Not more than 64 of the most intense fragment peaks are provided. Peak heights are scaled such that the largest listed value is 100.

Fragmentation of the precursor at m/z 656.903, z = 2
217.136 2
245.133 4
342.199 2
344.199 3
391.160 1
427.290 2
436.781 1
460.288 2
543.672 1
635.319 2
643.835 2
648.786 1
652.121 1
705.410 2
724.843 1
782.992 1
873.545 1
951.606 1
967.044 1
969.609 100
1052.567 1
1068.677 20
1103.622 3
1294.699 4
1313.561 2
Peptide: MLVPK[hydroxyisobutyryl]VVTALR (prob. 0.40)
Precursor neutral mass: 1311.791 Da
What each peak is: {"a2": 217.136, "b2": 245.133, "b3": 344.199, "y7(2+)": 436.781, "y4": 460.288, "y8-18": 951.606, "y8": 969.609, "y9": 1068.677}

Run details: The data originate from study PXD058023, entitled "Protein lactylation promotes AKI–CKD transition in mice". Sample organism: Mus musculus. The digestion used trypsin. The spectra were recorded on timsTOF Pro. Where isotope peaks gave a fragment's charge, it was converted to its singly charged m/z.